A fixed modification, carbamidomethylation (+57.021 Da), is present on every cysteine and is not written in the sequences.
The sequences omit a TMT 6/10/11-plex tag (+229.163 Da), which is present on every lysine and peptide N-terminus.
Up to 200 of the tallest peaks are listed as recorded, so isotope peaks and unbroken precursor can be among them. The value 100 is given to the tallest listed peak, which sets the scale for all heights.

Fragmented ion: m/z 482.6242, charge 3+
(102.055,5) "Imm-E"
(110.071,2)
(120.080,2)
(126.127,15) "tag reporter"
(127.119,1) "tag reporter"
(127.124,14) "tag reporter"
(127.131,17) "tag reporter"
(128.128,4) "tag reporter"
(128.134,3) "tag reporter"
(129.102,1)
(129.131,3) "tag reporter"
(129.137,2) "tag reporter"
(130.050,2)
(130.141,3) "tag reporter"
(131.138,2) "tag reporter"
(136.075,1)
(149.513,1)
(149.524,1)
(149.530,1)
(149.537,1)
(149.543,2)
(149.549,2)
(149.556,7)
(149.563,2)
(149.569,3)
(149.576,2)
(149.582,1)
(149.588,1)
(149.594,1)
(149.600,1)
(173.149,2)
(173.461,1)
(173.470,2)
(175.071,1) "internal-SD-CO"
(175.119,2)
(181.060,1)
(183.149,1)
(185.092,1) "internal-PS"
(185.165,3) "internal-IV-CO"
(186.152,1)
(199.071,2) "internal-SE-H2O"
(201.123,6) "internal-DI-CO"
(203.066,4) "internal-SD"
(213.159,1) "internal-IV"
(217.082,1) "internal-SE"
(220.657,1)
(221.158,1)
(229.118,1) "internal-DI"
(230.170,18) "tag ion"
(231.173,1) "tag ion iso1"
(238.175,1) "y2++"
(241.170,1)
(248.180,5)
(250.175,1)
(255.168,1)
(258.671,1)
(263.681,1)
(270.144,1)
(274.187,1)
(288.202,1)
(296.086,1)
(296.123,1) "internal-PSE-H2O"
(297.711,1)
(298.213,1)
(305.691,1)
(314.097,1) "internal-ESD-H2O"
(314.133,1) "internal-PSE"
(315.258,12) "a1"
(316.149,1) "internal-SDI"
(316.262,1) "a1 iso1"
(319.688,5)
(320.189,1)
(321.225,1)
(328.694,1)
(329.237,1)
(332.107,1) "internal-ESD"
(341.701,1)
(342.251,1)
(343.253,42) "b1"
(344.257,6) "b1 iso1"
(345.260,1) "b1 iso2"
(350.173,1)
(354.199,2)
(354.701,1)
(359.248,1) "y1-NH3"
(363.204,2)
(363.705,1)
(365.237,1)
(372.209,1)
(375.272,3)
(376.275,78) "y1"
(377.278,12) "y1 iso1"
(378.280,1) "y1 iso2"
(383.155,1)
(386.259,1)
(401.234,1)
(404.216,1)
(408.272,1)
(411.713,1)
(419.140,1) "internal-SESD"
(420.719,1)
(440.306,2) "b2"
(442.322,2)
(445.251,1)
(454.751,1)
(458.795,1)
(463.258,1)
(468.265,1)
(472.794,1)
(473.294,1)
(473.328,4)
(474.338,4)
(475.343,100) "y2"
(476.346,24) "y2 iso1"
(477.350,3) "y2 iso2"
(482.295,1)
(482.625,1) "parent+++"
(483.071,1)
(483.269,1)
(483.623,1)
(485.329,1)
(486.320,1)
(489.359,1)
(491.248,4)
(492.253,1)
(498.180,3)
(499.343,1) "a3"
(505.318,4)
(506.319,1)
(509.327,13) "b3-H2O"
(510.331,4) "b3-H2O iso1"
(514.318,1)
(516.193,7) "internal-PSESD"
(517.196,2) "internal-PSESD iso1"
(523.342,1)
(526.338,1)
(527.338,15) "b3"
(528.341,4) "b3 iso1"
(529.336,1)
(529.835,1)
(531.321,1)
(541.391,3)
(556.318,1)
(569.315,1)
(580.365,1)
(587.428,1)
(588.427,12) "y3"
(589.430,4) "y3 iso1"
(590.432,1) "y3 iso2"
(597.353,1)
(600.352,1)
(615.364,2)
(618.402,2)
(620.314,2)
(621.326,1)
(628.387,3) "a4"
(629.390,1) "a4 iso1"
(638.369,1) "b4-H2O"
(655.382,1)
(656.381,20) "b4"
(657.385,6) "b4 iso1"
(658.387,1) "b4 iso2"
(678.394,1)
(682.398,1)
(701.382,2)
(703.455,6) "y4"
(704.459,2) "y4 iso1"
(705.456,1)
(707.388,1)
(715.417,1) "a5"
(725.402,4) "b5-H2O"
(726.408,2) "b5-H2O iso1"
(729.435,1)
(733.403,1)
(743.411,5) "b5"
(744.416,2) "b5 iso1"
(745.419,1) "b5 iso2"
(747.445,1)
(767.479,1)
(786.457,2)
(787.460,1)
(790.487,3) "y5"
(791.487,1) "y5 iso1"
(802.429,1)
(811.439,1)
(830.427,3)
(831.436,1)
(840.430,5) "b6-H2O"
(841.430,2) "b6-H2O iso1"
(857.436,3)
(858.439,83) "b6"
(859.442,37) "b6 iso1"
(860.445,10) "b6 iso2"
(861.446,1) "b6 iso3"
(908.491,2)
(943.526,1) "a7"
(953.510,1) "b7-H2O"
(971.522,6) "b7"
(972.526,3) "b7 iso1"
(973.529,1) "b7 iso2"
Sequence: IPSESDIVK, firm, 99%
Chemical formula: C59[13C]8H114N12[15N]2O20 | Calculated mass: 1444.8543 Da | Mass error: -2.4 ppm | Share of listed intensity explained: 81% | Cleavages seen: 8 of 8

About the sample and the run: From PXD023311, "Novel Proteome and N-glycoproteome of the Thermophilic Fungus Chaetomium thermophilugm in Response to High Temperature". Sample: Thermochaetoides thermophila. Experimental condition: strain: CGMCC 3.17990; material: mycelium; medium: CCM medium; time: 3 days growth; temperature: 30, 50 and 55 °C mixed in one TMT set; fraction: 15. enzyme=trypsin. Mass spectrometer: Q Exactive Plus. Fragmentation method: HCD.